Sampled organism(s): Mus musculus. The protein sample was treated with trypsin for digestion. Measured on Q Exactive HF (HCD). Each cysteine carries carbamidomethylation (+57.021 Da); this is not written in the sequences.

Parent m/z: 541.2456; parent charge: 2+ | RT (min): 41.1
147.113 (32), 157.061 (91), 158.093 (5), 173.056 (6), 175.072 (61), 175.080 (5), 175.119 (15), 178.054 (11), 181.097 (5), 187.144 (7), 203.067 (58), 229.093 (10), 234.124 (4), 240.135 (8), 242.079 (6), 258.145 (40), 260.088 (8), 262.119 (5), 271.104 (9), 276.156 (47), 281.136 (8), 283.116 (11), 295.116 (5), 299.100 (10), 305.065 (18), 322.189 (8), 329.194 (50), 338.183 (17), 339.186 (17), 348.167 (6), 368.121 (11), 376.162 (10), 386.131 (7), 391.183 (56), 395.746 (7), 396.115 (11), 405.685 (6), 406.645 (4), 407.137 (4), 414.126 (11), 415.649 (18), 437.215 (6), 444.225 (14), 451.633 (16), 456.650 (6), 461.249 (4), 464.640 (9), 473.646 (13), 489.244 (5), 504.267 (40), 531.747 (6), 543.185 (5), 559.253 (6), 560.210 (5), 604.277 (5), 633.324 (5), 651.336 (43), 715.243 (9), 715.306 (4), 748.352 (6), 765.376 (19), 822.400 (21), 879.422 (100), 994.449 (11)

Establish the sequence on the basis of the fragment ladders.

The neutral mass of the precursor (m/z 541.2456, 2+) is 1080.477 Da.

y ladder as read from the C-terminus, with water plus a proton (19.018) as the base:
y1 147.113: +128.095 = K
y2 276.156: +129.043 = E
y3 391.183: +115.027 = D
y4 504.267: +113.084 = L/I
y5 651.336: +147.069 = F
y6 765.376: +114.040 = N
y7 822.400: +57.024 = G
y8 879.422: +57.022 = G
y9 994.449: +115.027 = D
Intact peptide (MH+) less the final y ion: 87.03 = S

Reading the b ions from the N-terminus, with a proton (1.007) as the start:
b2 203.067: +202.060 = a gap, perhaps A + M, or D + S
b3 260.088: +57.021 = G

The matched peptide is SDGGNFLDEK, calculated mass 1080.472 Da. The steps do not tell L from I, so the letters chosen there are not shown by the ladders.

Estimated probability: 0.99
Peak labels:
147.113,y1
173.056,int. DG
175.072,a2
203.067,b2
229.093,int. GGN
234.124,int. NF-28
242.079,b3-18
258.145,y2-18
260.088,b3
262.119,int. NF
276.156,y2
299.100,b4-18
376.162,int. GGNF
391.183,y3
414.126,b5-17
504.267,y4
560.210,b6-18
633.324,y5-18
651.336,y5
748.352,y6-17
765.376,y6
822.400,y7
879.422,y8
994.449,y9